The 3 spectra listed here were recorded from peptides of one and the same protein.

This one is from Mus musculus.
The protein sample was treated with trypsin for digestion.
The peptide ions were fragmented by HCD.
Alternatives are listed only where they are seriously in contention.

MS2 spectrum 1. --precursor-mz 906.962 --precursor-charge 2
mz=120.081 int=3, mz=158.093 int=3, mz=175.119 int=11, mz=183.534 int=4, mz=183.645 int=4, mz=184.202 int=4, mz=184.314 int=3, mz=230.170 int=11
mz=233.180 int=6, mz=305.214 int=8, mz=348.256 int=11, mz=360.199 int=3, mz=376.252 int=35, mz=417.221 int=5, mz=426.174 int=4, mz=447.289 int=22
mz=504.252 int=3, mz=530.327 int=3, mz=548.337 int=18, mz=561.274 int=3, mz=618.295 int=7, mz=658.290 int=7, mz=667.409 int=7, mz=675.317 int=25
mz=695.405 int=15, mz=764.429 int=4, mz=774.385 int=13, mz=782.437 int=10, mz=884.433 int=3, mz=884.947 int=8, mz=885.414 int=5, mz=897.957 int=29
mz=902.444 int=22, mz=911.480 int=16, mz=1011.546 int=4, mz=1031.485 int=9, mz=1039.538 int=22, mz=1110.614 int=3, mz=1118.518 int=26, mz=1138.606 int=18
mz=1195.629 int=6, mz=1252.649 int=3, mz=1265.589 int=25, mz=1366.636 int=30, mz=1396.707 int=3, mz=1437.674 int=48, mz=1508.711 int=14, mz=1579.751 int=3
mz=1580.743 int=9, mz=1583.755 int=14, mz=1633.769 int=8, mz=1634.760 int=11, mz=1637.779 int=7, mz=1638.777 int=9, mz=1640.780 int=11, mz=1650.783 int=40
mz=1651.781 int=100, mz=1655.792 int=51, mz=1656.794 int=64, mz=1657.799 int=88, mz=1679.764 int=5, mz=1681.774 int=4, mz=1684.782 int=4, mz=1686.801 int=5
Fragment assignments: 175.12 -> y1+ +R; 360.20 -> y4+ +GAG; 417.22 -> y5+ +G; 504.25 -> y6+ +S; 561.27 -> y7+ +G; 618.30 -> y8+ +G; 675.32 -> y9+ +G; 774.39 -> y10+ +V; 902.44 -> y11+ +Q; 1031.49 -> y12+ +E; 1118.52 -> y13+ +S; 1265.59 -> y14+ +F; 1366.64 -> y15+ +T; 1437.67 -> y16+ +A; 376.25 -> b1+ +[TMTpro]-A; 447.29 -> b2+ +A; 548.34 -> b3+ +T; 695.41 -> b4+ +F; 782.44 -> b5+ +S; 911.48 -> b6+ +E; 1039.54 -> b7+ +Q; 1138.61 -> b8+ +V; 1195.63 -> b9+ +G; 1252.65 -> b10+ +G; 1396.71 -> b12+ +GS; 158.09 -> y1-NH3+; 658.29 -> y9-NH3+; 884.43 -> y11-H2O+; 885.41 -> y11-NH3+; 530.33 -> b3-H2O+; 764.43 -> b5-H2O+; 348.26 -> a1+; 667.41 -> a4+; 1011.55 -> a7+; 1110.61 -> a8+; 897.96 -> precursor-H2O++; 120.08 -> imm. F; 305.21 -> whole tag
Proposed peptide: [TMTpro]-AATFSEQVGGGSGGAGR, 0.99

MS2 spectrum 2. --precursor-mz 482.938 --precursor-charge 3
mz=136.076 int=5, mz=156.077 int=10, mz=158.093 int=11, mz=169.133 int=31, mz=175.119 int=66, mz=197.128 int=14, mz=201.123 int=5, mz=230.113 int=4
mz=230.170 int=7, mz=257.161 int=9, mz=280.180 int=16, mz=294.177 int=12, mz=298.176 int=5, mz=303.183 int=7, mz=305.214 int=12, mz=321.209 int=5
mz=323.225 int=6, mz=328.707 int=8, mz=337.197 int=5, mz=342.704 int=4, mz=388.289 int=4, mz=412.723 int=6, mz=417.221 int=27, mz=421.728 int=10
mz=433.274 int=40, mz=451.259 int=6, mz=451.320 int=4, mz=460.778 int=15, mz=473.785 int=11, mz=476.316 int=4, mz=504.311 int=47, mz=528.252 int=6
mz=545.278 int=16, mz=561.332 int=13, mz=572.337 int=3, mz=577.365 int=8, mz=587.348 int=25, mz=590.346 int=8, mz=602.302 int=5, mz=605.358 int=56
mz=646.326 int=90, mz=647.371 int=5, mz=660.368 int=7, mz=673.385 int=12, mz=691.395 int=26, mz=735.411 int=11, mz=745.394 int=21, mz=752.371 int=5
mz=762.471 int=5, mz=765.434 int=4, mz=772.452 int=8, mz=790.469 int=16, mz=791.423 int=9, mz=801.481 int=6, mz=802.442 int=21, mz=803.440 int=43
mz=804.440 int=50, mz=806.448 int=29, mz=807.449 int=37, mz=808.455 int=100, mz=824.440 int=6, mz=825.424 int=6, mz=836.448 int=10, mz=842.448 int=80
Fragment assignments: 175.12 -> y1+ +R; 417.22 -> y4+ +GQG; 545.28 -> y5+ +Q; 646.33 -> y6+ +T; 745.39 -> y7+ +V; 842.45 -> y8+ +P; 421.73 -> y8++; 433.27 -> b1+ +[TMTpro]-Q; 504.31 -> b2+ +A; 605.36 -> b3+ +T; 801.48 -> b5+ +PV; 158.09 -> y1-NH3+; 528.25 -> y5-NH3+; 824.44 -> y8-H2O+; 825.42 -> y8-NH3+; 412.72 -> y8-H2O++; 587.35 -> b3-H2O+; 476.32 -> a2+; 577.37 -> a3+; 169.13 -> PV-CO internal; 197.13 -> PV internal; 201.12 -> VT internal; 230.11 -> TQ internal; 298.18 -> TPV internal; 305.21 -> whole tag
Proposed peptide: [TMTpro]-QATPVTQGQGR, 0.99

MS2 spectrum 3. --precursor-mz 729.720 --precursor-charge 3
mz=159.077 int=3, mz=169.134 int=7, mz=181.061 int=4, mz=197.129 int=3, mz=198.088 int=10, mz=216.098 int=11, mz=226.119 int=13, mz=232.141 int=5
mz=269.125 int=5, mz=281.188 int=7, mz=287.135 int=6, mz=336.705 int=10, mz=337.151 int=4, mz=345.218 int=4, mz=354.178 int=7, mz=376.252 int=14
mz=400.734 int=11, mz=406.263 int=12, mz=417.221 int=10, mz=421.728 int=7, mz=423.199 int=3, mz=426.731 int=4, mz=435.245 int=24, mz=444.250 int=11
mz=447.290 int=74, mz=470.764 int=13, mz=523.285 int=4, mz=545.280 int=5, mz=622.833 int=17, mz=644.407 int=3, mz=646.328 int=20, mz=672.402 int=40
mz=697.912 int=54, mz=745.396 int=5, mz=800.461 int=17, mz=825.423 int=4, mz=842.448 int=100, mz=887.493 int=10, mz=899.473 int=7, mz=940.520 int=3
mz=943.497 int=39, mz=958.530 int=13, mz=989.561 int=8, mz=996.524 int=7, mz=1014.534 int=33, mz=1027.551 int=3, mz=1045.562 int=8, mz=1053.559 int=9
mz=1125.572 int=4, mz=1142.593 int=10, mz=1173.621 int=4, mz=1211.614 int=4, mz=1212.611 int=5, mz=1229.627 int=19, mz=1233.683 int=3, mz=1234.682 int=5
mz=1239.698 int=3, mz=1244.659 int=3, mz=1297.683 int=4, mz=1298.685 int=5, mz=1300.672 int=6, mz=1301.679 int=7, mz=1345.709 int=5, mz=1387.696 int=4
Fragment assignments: 232.14 -> y2+ +GR; 417.22 -> y4+ +GQ; 545.28 -> y5+ +Q; 646.33 -> y6+ +T; 745.40 -> y7+ +V; 842.45 -> y8+ +P; 421.73 -> y8++; 943.50 -> y9+ +T; 1014.53 -> y10+ +A; 1142.59 -> y11+ +Q; 1229.63 -> y12+ +S; 1300.67 -> y13+ +A; 1387.70 -> y14+ +S; 376.25 -> b1+ +[TMTpro]-A; 447.29 -> b2+ +A; 672.40 -> b4+ +PQ; 800.46 -> b5+ +Q; 887.49 -> b6+ +S; 958.53 -> b7+ +A; 1045.56 -> b8+ +S; 1173.62 -> b9+ +Q; 1244.66 -> b10+ +A; 1345.71 -> b11+ +T; 825.42 -> y8-NH3+; 996.52 -> y10-H2O+; 1125.57 -> y11-NH3+; 1211.61 -> y12-H2O+; 940.52 -> b7-H2O+; 1027.55 -> b8-H2O+; 644.41 -> a4+; 159.08 -> SA internal; 169.13 -> PV-CO internal; 197.13 -> PV internal; 198.09 -> QS-H2O internal; 216.10 -> QS internal; 226.12 -> PQ internal; 269.13 -> QSA-H2O internal; 287.14 -> QSA internal; 354.18 -> PQQ internal; 1212.61 -> y12-H2O+ 13C; 1301.68 -> y13+ 13C
Proposed peptide: [TMTpro]-AAPQQSASQATPVTQGQGR, 0.99

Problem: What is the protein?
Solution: Synapsin-1 (Syn1, O88935).

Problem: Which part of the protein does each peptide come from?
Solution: AATFSEQVGGGSGGAGR (92-108), AAPQQSASQATPVTQGQGR (513-531), QATPVTQGQGR (521-531).

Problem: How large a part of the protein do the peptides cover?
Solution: 36 of 706 amino acid residues (5%).